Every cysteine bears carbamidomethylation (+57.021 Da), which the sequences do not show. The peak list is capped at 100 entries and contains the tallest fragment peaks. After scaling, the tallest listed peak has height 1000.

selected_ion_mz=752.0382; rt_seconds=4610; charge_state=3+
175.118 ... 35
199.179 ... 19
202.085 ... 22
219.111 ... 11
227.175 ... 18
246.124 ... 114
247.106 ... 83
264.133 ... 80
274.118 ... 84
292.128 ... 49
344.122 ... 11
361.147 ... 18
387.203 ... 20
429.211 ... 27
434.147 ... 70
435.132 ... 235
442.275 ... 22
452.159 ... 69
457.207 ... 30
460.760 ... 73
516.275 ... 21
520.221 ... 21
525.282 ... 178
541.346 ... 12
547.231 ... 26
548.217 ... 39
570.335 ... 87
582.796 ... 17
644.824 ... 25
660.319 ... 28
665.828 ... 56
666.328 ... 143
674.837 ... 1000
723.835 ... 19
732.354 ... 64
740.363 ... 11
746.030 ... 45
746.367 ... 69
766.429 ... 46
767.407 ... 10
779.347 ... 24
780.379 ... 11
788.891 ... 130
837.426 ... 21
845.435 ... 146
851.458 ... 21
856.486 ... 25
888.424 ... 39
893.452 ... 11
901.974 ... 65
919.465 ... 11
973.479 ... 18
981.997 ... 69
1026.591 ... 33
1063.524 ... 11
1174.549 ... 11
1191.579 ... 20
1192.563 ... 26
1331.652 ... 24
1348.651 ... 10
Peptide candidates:
  QYCIILDPSDEHGRPQLGR, very high, 99%
Modified residues: only the fixed ones; Calculated mass: 2253.0960 Da; Mass error: -1.5 ppm; Bonds covered: 12 of 18; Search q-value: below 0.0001; Precursor neutral mass: 2253.093 Da
Fragment ions:
ion	m/z
y1	175.118
y5	570.335
y8++	460.760
y9++	525.282
y10++	582.796
y12++	674.837
y13++	732.354
y14++	788.891
y15++	845.435
y16++	901.974
y17++	981.997
y18++	1063.524
b2	292.128
b3	452.159
y7-NH3	766.429
y9-H2O++	516.275
y12-NH3	1331.652
y12-H2O++	665.828
y12-NH3++	666.328
y13-NH3++	723.835
y14-NH3++	780.379
y17-NH3++	973.479
b2-H2O	274.118
b3-H2O	434.147
b3-NH3	435.132
b4-H2O	547.231
b4-NH3	548.217
b5-H2O	660.319
b7-H2O	888.424
a2	264.133
prec-H2O+++	746.030
prec-NH3+++	746.367
int(II-CO)	199.179
int(II)	227.175
int(CII)	387.203

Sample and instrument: The sample comes from Mytilus edulis. Sample conditions: material: digestive gland mitochondria; extract: phosphoprotein enrichment; treatment: normoxic control. The protein sample was treated with trypsin for digestion. Instrument for these spectra: Q Exactive.